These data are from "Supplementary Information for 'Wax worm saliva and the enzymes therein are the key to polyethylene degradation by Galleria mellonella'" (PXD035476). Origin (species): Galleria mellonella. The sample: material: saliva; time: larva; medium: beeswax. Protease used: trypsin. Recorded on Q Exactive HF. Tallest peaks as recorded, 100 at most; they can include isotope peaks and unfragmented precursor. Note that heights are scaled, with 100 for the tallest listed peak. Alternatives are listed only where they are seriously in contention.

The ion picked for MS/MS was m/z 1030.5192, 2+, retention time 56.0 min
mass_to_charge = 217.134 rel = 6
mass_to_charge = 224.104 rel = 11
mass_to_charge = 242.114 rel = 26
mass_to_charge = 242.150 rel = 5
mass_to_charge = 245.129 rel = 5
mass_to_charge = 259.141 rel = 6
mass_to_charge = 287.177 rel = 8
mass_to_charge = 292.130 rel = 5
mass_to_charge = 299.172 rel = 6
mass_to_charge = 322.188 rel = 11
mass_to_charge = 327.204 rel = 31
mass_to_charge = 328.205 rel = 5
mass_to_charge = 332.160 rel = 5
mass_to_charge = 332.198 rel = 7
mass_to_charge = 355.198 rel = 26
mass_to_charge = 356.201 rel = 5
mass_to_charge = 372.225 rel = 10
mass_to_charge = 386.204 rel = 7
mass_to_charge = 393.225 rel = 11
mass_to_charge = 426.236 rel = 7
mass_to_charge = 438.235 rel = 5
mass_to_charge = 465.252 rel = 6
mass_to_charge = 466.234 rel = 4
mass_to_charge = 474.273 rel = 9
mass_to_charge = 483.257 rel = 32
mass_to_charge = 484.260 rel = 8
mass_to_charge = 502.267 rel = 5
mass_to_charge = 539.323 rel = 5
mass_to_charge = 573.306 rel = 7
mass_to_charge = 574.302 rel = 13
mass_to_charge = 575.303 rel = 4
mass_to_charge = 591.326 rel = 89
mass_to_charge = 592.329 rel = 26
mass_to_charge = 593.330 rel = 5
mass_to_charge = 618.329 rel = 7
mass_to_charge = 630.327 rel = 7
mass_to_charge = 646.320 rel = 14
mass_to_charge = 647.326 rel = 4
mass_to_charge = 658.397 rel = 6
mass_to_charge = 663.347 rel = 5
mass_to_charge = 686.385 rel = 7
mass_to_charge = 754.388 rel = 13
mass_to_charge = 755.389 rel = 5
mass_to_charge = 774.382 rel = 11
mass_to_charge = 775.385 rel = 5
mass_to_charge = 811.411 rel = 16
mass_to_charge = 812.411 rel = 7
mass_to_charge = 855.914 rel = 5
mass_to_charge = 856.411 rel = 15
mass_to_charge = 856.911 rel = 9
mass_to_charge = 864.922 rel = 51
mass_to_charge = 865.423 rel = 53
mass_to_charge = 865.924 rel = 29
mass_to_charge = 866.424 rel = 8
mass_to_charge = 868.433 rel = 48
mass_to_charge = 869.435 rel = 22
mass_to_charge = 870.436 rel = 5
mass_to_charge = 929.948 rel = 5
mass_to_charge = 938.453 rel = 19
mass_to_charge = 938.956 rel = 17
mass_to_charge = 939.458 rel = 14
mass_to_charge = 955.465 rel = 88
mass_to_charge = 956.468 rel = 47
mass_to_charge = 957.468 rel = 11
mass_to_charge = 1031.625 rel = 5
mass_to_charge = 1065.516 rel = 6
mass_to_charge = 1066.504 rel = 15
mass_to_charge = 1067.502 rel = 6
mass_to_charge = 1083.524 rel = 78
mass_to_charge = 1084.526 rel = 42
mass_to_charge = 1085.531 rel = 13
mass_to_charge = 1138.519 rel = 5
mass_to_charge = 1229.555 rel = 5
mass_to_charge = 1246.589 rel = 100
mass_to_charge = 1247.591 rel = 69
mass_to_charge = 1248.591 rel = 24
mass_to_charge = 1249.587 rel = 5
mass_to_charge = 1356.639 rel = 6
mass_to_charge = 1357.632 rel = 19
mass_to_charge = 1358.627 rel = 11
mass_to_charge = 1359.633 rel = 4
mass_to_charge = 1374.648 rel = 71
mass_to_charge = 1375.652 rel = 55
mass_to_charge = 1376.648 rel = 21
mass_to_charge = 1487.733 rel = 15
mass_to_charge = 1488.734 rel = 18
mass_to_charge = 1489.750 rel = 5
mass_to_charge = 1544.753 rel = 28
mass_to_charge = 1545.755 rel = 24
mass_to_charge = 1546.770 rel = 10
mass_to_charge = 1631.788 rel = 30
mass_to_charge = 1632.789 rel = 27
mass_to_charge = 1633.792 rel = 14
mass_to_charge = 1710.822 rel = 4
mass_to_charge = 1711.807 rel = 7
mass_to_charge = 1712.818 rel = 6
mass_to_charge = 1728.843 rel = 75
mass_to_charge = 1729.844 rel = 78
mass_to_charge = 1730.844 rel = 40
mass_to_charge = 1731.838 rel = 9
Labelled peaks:
mz,ion
1246.589,y11
591.326,y5
955.465,y9
1083.524,y10
1729.844,y16 M+1
1728.843,y16
1374.648,y12
1247.591,y11 M+1
1375.652,y12 M+1
865.423,y16++ M+1
864.922,y16++
868.433,y8
956.468,y9 M+1
1084.526,y10 M+1
1730.844,y16 M+2
483.257,internal PSGLQ
1631.788,y15
865.924,y16++ M+2
1544.753,y14
1632.789,y15 M+1
242.114,internal PSG
592.329,y5 M+1
355.198,internal PSGL
1545.755,y14 M+1
1248.591,y11 M+2
869.435,y8 M+1
1376.648,y12 M+2
938.453,y17++
1357.632,y12-NH3
1488.734,y13 M+1
938.956,y17++ M+1
811.411,y7
856.411,y16-NH3++
1066.504,y10-NH3
1487.733,y13
1633.792,y15 M+2
646.320,internal PSGLQY
939.458,y17++ M+2
574.302,y5-NH3
754.388,y6
1085.531,y10 M+2
1358.627,y12-NH3 M+1
957.468,y9 M+2
224.104,internal PSG-H2O
393.225,y3
322.188,y2
1546.770,y14 M+2
1731.838,y16 M+3
856.911,y16-NH3++ M+1
866.424,y16++ M+3
484.260,internal PSGLQ M+1
812.411,y7 M+1
1711.807,y16-NH3
686.385,b7
386.204,internal SGLQ
573.306,b6
332.198,b3
299.172,internal GLQ
1067.502,y10-NH3 M+1
1065.516,y10-H2O
217.134,internal FP-CO
658.397,a7
1356.639,y12-H2O
1712.818,y16-NH3 M+1
870.436,y8 M+2
292.130,internal QY
1229.555,y11-NH3
929.948,y17-NH3++
855.914,y16-H2O++
242.150,internal LQ
245.129,internal FP
755.389,y6 M+1
593.330,y5 M+2
332.160,internal FPS
1249.587,y11 M+3
356.201,internal PSGL M+1
1710.822,y16-H2O
647.326,internal PSGLQY M+1
575.303,y5-NH3 M+1
1359.633,y12-NH3 M+2
Putative IDs:
1. ALFPSGLQYQSGGYPTAFR - 99%
Elemental formula: C96H138N24O27
Calculated mass: 2059.0163 Da
Share of listed intensity explained: 92%
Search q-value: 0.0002
Protein: Gelsolin-like (LOC116413049, A0ABM3M9H5)
Position in protein: 152-170
Organism: Galleria mellonella
Observed mass: 2059.024 Da